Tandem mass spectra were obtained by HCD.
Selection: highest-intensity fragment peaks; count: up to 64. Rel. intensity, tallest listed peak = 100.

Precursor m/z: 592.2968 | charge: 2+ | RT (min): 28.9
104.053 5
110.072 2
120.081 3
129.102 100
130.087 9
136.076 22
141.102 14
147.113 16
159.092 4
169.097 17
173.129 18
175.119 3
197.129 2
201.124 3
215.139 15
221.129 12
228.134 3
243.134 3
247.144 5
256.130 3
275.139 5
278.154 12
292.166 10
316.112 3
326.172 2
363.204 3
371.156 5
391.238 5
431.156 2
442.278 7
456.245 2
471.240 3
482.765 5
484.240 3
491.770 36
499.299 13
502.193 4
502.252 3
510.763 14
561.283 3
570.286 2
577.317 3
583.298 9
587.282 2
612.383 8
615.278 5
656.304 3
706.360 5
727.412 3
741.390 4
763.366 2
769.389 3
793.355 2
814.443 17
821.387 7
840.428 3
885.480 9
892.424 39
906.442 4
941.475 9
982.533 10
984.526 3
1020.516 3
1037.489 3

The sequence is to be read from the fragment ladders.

The precursor is at m/z 592.2968, its charge is 2+, and its neutral mass is 1182.579 Da.

For the y series, read from the C-terminus and start from water plus a proton (19.018):
y1 147.113: +128.095 = K
y2 278.154: +131.041 = M
y3 391.238: +113.084 = L/I
y4 577.317: +186.079 = W
y5 706.360: +129.043 = E
y6 821.387: +115.027 = maybe D
y7 892.424: +71.037 = A
y8 1020.516: +128.092 = K
Beyond the last y ion, up to the whole peptide (MH+): 163.07 = Y

b ladder as read from the N-terminus, with a proton (1.007) as the base:
b2 292.166: +291.159 = possibly K + Y
b3 363.204: +71.038 = A
b 793.355: +430.151 = residues left unassigned
b 906.442: +113.087 = L/I
Subtracting water and the last b ion from MH+: 259.13 = possibly K + M

So far the sequence reads YKA(115.027 Da)EWLMK, with masses in place of the unread parts. Leu and Ile weigh the same, so both are written L.

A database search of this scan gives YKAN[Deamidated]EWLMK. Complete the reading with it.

115.027 Da is N[Deamidated], whose residues add up to 115.027.
The peptide's calculated mass is 1182.574 Da.

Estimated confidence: 99%
Annotation: {"104.053": "imm(M)", "129.102": "y1-H2O", "130.087": "y1-NH3", "136.076": "imm(Y)", "147.113": "y1", "159.092": "imm(W)", "275.139": "b2-NH3", "278.154": "y2", "292.166": "b2", "316.112": "int. AN[Deamidated]E", "363.204": "b3", "391.238": "y3", "431.156": "int. N[Deamidated]EW", "502.193": "int. AN[Deamidated]EW", "502.252": "y8-NH3 2+", "510.763": "y8 2+", "577.317": "y4", "706.360": "y5", "793.355": "b6", "821.387": "y6", "892.424": "y7", "906.442": "b7", "1020.516": "y8"}
Another precursor seems to contribute: SIPASDLPQVR (2+, m/z 591.83): y1 175.119, b2 201.124, b5 456.245, y4 499.299, y5 612.383, y6 727.412, y7 814.443, y8 885.480, y9 982.533